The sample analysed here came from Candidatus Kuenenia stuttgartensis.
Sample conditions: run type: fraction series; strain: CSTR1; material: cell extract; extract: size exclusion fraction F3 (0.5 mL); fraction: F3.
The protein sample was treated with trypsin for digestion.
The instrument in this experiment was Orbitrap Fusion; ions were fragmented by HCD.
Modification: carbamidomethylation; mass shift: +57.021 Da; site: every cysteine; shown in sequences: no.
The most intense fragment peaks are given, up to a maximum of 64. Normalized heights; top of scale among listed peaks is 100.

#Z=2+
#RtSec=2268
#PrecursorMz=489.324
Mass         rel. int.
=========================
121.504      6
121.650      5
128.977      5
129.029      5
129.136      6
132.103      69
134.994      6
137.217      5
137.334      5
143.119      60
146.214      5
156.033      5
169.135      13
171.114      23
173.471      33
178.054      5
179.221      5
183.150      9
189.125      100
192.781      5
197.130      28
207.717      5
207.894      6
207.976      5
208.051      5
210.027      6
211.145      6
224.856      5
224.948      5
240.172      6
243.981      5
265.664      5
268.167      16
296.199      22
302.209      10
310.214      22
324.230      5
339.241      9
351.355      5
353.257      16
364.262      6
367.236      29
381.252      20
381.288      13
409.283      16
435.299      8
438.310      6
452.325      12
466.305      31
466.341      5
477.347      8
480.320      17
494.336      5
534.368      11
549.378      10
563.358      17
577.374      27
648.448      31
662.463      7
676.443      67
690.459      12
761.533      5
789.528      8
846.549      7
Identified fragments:
| m/z | ion |
|---|---|
| 132.10 | y1 |
| 169.14 | a2 |
| 171.11 | y2-H2O |
| 183.15 | internal-PI-CO |
| 189.13 | y2 |
| 197.13 | b2 |
| 211.15 | internal-PI |
| 268.17 | internal-IGP |
| 296.20 | b3 |
| 302.21 | y3 |
| 310.21 | internal-PVI |
| 324.23 | internal-PIL |
| 367.24 | internal-PVIG |
| 381.25 | internal-IGPI |
| 381.29 | a4 |
| 409.28 | b4 |
| 438.31 | a5 |
| 466.31 | b5 |
| 480.32 | parent-H2O++ |
| 563.36 | b6 |
| 577.37 | internal-PVIGPI |
| 648.45 | a7 |
| 676.44 | b7 |
| 761.53 | a8 |
| 789.53 | b8 |
| 846.55 | b9 |
What it could be:
- VPVIGPILGL, 0.99
PTMs: none
Calculated mass: 976.6321 Da
Cleavages seen: 8 of 9
From protein: Putative hydroxylamine oxidoreductase hao (hao, Q1Q5N7)
Taxon: Kuenenia stuttgartiensis
Termini: one end was not made by the enzyme